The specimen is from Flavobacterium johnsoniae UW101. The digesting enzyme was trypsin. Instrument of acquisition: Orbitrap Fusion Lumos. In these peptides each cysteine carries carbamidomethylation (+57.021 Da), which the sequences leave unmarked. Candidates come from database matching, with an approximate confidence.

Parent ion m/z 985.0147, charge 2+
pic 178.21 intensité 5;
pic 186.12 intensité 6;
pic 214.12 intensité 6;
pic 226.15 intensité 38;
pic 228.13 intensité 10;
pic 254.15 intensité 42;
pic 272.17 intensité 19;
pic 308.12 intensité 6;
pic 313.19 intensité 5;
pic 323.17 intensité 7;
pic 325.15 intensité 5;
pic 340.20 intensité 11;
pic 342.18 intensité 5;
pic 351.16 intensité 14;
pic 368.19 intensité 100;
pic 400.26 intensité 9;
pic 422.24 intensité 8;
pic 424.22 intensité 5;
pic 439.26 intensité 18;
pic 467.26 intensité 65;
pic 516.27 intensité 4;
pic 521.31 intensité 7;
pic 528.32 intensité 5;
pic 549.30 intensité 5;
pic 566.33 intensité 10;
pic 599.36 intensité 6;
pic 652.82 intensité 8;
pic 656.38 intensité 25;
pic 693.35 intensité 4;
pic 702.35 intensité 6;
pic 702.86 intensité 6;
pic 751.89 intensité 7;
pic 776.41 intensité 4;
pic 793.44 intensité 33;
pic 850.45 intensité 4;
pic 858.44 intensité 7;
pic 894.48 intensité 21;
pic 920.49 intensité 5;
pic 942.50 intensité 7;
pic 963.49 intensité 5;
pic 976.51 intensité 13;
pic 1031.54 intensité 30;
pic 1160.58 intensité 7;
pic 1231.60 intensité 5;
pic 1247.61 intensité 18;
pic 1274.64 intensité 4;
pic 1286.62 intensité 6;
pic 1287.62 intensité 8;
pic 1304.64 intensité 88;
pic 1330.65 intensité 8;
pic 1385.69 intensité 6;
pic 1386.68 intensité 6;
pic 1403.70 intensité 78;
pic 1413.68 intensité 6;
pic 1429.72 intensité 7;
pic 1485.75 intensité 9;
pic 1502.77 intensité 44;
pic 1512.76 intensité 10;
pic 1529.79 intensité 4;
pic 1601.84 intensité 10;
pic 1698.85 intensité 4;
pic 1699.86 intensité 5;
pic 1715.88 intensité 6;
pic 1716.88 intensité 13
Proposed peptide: (+26)-NLNVVVGSEHTHGAQKPR [0.80]
Neutral mass: 1968.015 Da
Explained peaks:
pic 178.21 intensité 5 [unknown];
pic 186.12 intensité 6 [int. NV-CO];
pic 214.12 intensité 6 [int. NV];
pic 226.15 intensité 38 [a(2)];
pic 228.13 intensité 10 [int. LN];
pic 254.15 intensité 42 [b(2)];
pic 272.17 intensité 19 [y(2)];
pic 308.12 intensité 6 [unknown];
pic 313.19 intensité 5 [int. NVV];
pic 323.17 intensité 7 [unknown];
pic 325.15 intensité 5 [unknown];
pic 340.20 intensité 11 [a(3)];
pic 342.18 intensité 5 [unknown];
pic 351.16 intensité 14 [b(3)-NH3];
pic 368.19 intensité 100 [b(3)];
pic 400.26 intensité 9 [y(3)];
pic 422.24 intensité 8 [unknown];
pic 424.22 intensité 5 [unknown];
pic 439.26 intensité 18 [a(4)];
pic 467.26 intensité 65 [b(4)];
pic 516.27 intensité 4 [y(9)^2];
pic 521.31 intensité 7 [unknown];
pic 528.32 intensité 5 [y(4)];
pic 549.30 intensité 5 [b(5)-NH3];
pic 566.33 intensité 10 [b(5)];
pic 599.36 intensité 6 [y(5)];
pic 652.82 intensité 8 [y(12)^2];
pic 656.38 intensité 25 [y(6)];
pic 693.35 intensité 4 [y(13)-H2O^2];
pic 702.35 intensité 6 [y(13)^2];
pic 702.86 intensité 6 [y(13)^2 iso1];
pic 751.89 intensité 7 [y(14)^2];
pic 776.41 intensité 4 [y(7)-NH3];
pic 793.44 intensité 33 [y(7)];
pic 850.45 intensité 4 [unknown];
pic 858.44 intensité 7 [y(16)^2];
pic 894.48 intensité 21 [y(8)];
pic 920.49 intensité 5 [unknown];
pic 942.50 intensité 7 [unknown];
pic 963.49 intensité 5 [unknown];
pic 976.51 intensité 13 [parent-NH3^2];
pic 1031.54 intensité 30 [y(9)];
pic 1160.58 intensité 7 [y(10)];
pic 1231.60 intensité 5 [unknown];
pic 1247.61 intensité 18 [y(11)];
pic 1274.64 intensité 4 [unknown];
pic 1286.62 intensité 6 [y(12)-H2O];
pic 1287.62 intensité 8 [y(12)-NH3];
pic 1304.64 intensité 88 [y(12)];
pic 1330.65 intensité 8 [unknown];
pic 1385.69 intensité 6 [y(13)-H2O];
pic 1386.68 intensité 6 [y(13)-NH3];
pic 1403.70 intensité 78 [y(13)];
pic 1413.68 intensité 6 [unknown];
pic 1429.72 intensité 7 [unknown];
pic 1485.75 intensité 9 [y(14)-NH3];
pic 1502.77 intensité 44 [y(14)];
pic 1512.76 intensité 10 [unknown];
pic 1529.79 intensité 4 [unknown];
pic 1601.84 intensité 10 [y(15)];
pic 1698.85 intensité 4 [y(16)-NH3];
pic 1699.86 intensité 5 [y(16)-NH3 iso1];
pic 1715.88 intensité 6 [y(16)];
pic 1716.88 intensité 13 [unknown]